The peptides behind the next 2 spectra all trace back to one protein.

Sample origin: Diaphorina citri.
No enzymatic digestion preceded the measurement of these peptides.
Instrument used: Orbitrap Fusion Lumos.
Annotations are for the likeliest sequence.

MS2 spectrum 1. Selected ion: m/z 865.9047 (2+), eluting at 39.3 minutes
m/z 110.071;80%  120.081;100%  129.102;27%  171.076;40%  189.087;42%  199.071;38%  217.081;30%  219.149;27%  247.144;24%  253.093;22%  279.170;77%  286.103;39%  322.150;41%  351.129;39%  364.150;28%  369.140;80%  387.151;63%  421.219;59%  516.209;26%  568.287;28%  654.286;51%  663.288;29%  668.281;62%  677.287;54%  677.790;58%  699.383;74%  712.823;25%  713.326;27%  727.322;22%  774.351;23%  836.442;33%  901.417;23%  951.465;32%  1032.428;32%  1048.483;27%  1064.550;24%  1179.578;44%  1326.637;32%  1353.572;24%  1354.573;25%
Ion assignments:
* 279.170 = y2
* 699.383 = y6
* 836.442 = y7
* 951.465 = y8
* 1064.550 = y9
* 1179.578 = y10
* 1326.637 = y11
* 217.081 = b2
* 1032.428 = b9
* 1353.572 = b12
* 677.287 = b12^2
* 199.071 = b2-H2O
* 286.103 = b3-H2O
* 387.151 = b4-H2O
* 668.281 = b12-H2O^2
* 189.087 = a2
* 219.149 = int VF-CO
* 247.144 = int VF
* 253.093 = int DH
* 322.150 = int HPS
* 364.150 = int TFD
* 421.219 = int PSHV
* 568.287 = int PSHVF
* 110.071 = H immonium
* 120.081 = F immonium
* 677.790 = b12^2 iso1
* 1354.573 = b12 iso1
Best candidate: ESSTFDIDHPSHVFL, very high

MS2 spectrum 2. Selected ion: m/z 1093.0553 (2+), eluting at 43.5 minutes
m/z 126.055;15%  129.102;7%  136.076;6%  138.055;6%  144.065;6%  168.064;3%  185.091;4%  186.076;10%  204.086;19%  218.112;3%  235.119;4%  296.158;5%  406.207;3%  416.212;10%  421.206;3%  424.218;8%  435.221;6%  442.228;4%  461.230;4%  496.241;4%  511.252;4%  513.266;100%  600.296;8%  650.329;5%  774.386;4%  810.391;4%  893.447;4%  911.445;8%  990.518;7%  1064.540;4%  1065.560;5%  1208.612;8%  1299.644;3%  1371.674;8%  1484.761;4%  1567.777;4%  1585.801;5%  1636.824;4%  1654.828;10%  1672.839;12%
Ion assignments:
* 218.112 = y2
* 416.212 = y4
* 513.266 = y5
* 600.296 = y6
* 235.119 = b2
* 810.391 = b7
* 911.445 = b8
* 1208.612 = b11
* 1371.674 = b12
* 1484.761 = b13
* 1585.801 = b14
* 1672.839 = b15
* 496.241 = y5-NH3
* 1567.777 = b14-H2O
* 1654.828 = b15-H2O
* 185.091 = int PS
* 296.158 = int PPT
* 424.218 = int PPTQ
* 136.076 = Y immonium
Best candidate: HPPICVYTPSLYLTSPPTQA, very high

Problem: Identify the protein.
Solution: Uncharacterized protein LOC113469268 (LOC113469268, A0A3Q0J7F0).

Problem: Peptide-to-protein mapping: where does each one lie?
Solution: HPPICVYTPSLYLTSPPTQA (20-39), ESSTFDIDHPSHVFL (278-292).

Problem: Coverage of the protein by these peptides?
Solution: In residues: 35 of 553, or 6%.